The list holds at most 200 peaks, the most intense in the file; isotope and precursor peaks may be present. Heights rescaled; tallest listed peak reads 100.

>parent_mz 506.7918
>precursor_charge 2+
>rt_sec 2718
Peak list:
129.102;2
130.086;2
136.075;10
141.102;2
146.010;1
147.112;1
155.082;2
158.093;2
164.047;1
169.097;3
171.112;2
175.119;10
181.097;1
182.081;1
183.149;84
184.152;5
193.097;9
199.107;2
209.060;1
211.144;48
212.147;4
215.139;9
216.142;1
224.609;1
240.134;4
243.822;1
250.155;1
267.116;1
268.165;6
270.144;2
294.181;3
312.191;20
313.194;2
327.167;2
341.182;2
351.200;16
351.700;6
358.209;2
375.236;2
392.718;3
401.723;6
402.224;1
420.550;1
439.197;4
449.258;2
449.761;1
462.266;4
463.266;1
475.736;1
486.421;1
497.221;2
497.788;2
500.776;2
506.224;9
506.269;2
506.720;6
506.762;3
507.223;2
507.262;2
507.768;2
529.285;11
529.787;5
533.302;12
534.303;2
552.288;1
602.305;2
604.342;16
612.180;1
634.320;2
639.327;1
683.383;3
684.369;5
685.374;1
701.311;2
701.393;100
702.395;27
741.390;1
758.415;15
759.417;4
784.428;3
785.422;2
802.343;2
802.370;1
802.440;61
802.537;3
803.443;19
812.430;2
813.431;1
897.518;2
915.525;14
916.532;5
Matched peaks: 175.12: y1 +R, 375.24: y3 +SL, 462.27: y4 +S, 533.30: y5 +A, 604.34: y6 +A, 701.39: y7 +P, 351.20: y7++, 802.44: y8 +T, 401.72: y8++, 915.53: y9 +I, 211.14: b2 +PI, 312.19: b3 +T, 158.09: y1-NH3, 358.21: y3-NH3, 683.38: y7-H2O, 684.37: y7-NH3, 784.43: y8-H2O, 392.72: y8-H2O++, 897.52: y9-H2O, 449.26: y9-H2O++, 294.18: b3-H2O, 183.15: a2, 497.79: prec-H2O++, 141.10: int(PA-CO), 169.10: int(PA), 171.11: int(TP-CO), 181.10: int(TP-H2O), 199.11: int(TP), 215.14: int(IT), 240.13: int(PAA), 270.14: int(TPA), 327.17: int(PAAS), 341.18: int(TPAA), 184.15: a2 iso1, 212.15: b2 iso1, 216.14: int(IT) iso1, 313.19: b3 iso1, 351.70: y7++ iso1, 402.22: y8++ iso1, 449.76: y9-H2O++ iso1, 463.27: y4 iso1, 534.30: y5 iso1, 685.37: y7-NH3 iso1, 702.40: y7 iso1, 803.44: y8 iso1, 916.53: y9 iso1
Leading candidate: PITPAASSLR
Estimated confidence: confident
Mass error: -2.2 ppm
Explained intensity: 79%
Cleavages seen: 8 of 9
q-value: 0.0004
Protein match: Microtubule-associated protein RP/EB family member 1C (Mp_3g01400, A0AAF6AWA9)
Position in protein: 164-173
Protein's organism: Marchantia polymorpha
Precursor neutral mass: 1011.569 Da
Order not fixed by the main ion series: S8-L9

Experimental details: Origin (species): Marchantia polymorpha. Digest: trypsin. MS/MS on Orbitrap Exploris 480, fragmentation by HCD.